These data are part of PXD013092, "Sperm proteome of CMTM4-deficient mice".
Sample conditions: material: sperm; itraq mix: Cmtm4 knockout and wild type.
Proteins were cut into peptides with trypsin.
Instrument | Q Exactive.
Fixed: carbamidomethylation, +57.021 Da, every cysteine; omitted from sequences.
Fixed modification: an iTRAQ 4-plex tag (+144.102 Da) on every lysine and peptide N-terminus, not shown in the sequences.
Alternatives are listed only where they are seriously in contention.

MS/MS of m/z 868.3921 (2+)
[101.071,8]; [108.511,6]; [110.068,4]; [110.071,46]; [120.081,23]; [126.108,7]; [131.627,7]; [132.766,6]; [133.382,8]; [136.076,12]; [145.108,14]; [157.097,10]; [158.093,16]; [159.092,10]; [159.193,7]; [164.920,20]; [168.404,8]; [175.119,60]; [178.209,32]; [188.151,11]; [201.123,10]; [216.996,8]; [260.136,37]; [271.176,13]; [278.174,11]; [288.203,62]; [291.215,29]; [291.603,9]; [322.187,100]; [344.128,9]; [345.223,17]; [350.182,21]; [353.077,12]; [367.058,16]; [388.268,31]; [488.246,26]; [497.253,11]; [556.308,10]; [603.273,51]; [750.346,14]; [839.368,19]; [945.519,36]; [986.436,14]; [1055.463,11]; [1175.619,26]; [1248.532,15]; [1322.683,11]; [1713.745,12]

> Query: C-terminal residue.
R, arginine.

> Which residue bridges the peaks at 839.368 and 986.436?
Between the peaks lies a gap of 147.068, matching phenylalanine (F), for which the residue mass is 147.068.

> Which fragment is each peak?
175.119 = y1 +R; 322.187 = y2 +F; 839.368 = y7; 986.436 = y8 +F; 1248.532 = y10 +N[Deamidated]F; 260.136 = b1 +D; 488.246 = b3 +LD; 603.273 = b4 +N[Deamidated]; 750.346 = b5 +F; 158.093 = y1-NH3; 345.223 = a2; 344.128 = internal PMD; 120.081 = immonium F; 145.108 = whole tag

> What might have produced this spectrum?
1. DLDN[Deamidated]FFSSPMDFR (near certain, 99%)